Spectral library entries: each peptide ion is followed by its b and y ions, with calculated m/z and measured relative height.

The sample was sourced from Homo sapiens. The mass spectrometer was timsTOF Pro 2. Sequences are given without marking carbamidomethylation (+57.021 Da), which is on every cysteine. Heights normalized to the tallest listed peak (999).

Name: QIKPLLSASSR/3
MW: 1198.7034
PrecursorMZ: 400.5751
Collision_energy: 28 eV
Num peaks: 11
242.15 480 b2
262.15 213 y2
349.18 359 y3
420.22 460 y4
426.27 295 b8++
467.30 250 b4
507.25 999 y5
580.38 323 b5
620.34 286 y6
733.42 138 y7
830.47 205 y8

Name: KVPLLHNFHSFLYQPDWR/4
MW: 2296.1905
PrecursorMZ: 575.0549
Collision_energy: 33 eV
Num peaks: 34
228.17 103 b2
287.14 84 y4++
325.22 37 b3
361.20 181 y2
401.75 106 b7++
432.70 103 y6++
438.31 80 b4
475.28 96 b8++
476.23 207 y3
543.81 54 b9++
551.39 23 b5
573.28 999 y4
587.33 61 b10++
660.86 120 b11++
688.45 33 b6
701.34 314 y5
717.41 67 b12++
798.94 65 b13++
802.49 42 b7
805.38 58 y12++
864.40 203 y6
873.91 50 y13++
930.45 47 y14++
949.56 49 b8
977.48 31 y7
986.99 8 y15++
1086.62 40 b9
1124.55 7 y8
1173.65 55 b10
1211.58 33 y9
1320.72 21 b11
1348.64 39 y10
1433.81 41 b12
1495.71 46 y11

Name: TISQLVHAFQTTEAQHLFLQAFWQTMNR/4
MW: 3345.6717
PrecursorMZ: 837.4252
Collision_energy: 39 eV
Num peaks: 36
289.16 293 y2
390.22 608 b7++
420.20 374 y3
491.73 38 y7++
521.25 761 y4
543.31 234 b5
563.31 128 b10++
591.28 366 y9++
642.38 280 b6
647.82 340 y10++
649.31 561 y5
664.35 400 b12++
779.44 315 b7
835.39 706 y6
846.43 323 y13++
850.48 162 b8
896.95 459 b16++
953.49 357 b17++
982.46 391 y7
997.55 625 b9
1010.50 999 y16++
1027.03 340 b18++
1053.49 264 y8
1083.57 349 b19++
1111.54 353 y18++
1125.61 157 b10
1147.60 187 b20++
1181.55 47 y9
1183.12 922 b21++
1226.65 238 b11
1249.11 366 y20++
1256.65 280 b22++
1284.63 204 y21++
1294.64 187 y10
1413.72 259 b24++
1441.70 446 y11

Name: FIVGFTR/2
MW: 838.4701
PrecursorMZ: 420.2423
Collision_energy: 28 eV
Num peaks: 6
261.16 114 b2
423.24 464 y3
480.26 999 y4
564.32 402 b5
579.32 147 y5
692.41 317 y6

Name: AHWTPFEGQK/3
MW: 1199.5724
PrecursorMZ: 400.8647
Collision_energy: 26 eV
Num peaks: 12
209.10 556 b2
297.15 929 b5++
332.19 542 y3
395.18 739 b3
461.24 682 y4
496.23 999 b4
565.27 331 y9++
593.28 387 b5
608.30 640 y5
705.36 795 y6
740.35 260 b6
806.40 408 y7

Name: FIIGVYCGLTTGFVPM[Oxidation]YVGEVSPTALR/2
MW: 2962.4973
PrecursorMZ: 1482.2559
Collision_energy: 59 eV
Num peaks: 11
530.33 897 b5
557.34 477 y5
644.37 965 y6
693.40 624 b6
743.44 999 y7
853.43 454 b7
929.51 874 y9
1023.53 272 b9
1028.57 783 y10
1225.63 477 b11
1435.72 511 y13

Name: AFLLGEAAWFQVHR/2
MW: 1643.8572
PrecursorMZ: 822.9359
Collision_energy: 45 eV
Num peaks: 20
219.11 617 b2
312.18 361 y2
332.20 420 b3
411.25 420 y3
445.28 733 b4
502.30 292 b5
539.30 367 y4
631.34 345 b6
686.37 569 y5
702.38 516 b7
872.45 999 y6
943.49 505 y7
959.50 250 b9
1014.53 574 y8
1106.57 414 b10
1143.57 452 y9
1200.59 484 y10
1313.67 749 y11
1426.76 414 y12
1470.75 106 b13

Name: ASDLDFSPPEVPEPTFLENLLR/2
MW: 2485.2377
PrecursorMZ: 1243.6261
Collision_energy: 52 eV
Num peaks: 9
288.20 811 y2
387.19 744 b4
515.33 999 y4
649.28 85 b6
736.31 613 b7
833.37 631 b8
1102.63 509 y9
1158.53 565 b11
1328.72 217 y11

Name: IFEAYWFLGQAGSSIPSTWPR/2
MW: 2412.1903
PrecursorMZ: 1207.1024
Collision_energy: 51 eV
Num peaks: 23
261.16 807 b2
272.17 751 y2
390.20 679 b3
458.25 743 y3
461.24 999 b4
624.30 647 b5
646.33 360 y5
743.38 951 y6
810.38 607 b6
856.47 440 y7
943.50 663 y8
957.45 655 b7
1030.53 400 y9
1070.53 408 b8
1087.55 536 y10
1127.56 80 b9
1158.59 751 y11
1255.61 639 b10
1286.65 168 y12
1326.65 655 b11
1343.67 416 y13
1456.75 328 y14
1470.71 72 b13